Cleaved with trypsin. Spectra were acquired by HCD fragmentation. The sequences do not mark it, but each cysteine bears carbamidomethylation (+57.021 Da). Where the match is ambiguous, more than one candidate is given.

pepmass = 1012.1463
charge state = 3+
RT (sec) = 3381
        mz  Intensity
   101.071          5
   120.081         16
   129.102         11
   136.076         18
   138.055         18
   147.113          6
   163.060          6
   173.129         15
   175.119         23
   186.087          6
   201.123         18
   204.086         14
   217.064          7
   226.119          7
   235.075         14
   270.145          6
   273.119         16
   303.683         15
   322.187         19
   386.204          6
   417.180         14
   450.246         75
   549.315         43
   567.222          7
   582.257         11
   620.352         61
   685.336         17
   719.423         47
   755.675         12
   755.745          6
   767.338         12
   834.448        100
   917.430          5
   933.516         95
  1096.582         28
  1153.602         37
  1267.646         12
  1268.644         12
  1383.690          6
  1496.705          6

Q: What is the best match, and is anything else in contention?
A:
1. SLSM(ox)FGQSISGQIDADNNGYVDVAVGAFR (0.99)

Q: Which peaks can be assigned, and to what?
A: 101.071 = immonium Q, 120.081 = immonium F, 136.076 = immonium Y, 173.129 = a2, 175.119 = y1, 186.087 = int GQ, 201.123 = b2, 217.064 = int SM(ox)-H2O, 235.075 = int SM(ox), 270.145 = b3-H2O, 273.119 = int GQS, 322.187 = y2, 386.204 = int GQSI, 417.180 = b4-H2O, 450.246 = y4, 549.315 = y5, 582.257 = b5, 620.352 = y6, 719.423 = y7, 767.338 = b7, 834.448 = y8, 933.516 = y9, 1096.582 = y10, 1153.602 = y11, 1267.646 = y12, 1268.644 = y12 M+1, 1496.705 = y14

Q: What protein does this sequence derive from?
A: Integrin alpha-4 (ITGA4, P13612, Homo sapiens), residues 426 to 454.

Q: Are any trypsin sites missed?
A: Count: 0.

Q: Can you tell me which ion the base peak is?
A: Identity of m/z 834.448: y8 - the last 8 residues (DVAVGAFR), charge 1+.